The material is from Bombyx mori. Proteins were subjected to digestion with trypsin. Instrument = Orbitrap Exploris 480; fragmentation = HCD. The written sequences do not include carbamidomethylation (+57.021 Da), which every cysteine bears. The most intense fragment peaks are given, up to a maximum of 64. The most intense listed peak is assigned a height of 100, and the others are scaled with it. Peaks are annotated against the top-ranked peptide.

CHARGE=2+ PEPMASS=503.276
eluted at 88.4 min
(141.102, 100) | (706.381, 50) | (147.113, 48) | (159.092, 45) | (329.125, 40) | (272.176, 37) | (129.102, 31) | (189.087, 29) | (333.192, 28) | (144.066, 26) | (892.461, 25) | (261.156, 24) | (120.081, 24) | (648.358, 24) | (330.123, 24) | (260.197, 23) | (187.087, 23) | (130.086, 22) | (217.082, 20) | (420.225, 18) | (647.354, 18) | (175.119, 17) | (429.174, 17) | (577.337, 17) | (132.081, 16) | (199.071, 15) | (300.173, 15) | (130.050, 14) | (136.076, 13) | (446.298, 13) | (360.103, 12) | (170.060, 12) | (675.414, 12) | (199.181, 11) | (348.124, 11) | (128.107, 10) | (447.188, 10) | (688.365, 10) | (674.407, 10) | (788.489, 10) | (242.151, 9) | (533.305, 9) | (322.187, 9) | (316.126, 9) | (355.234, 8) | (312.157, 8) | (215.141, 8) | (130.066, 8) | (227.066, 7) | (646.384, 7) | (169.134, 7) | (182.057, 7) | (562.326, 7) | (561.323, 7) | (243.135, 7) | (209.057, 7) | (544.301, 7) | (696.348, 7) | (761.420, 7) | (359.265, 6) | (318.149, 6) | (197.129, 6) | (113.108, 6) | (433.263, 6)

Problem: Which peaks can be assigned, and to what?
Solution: 147.113 y1, 260.197 y2, 359.265 y3, 446.298 y4, 577.337 y5, 706.381 y6, 892.461 y7, 300.173 b2, 129.102 y1-H2O, 130.086 y1-NH3, 215.141 y4-NH3 2+, 688.365 y6-H2O, 272.176 a2, 318.149 internal-MSV, 348.124 internal-EMS, 447.188 internal-EMSV, 159.092 imm(W)

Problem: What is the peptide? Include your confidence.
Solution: LWEMSVIK 99%

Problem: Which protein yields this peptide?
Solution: RRM domain-containing protein (A0A8R2ANX3), residues 87 to 94.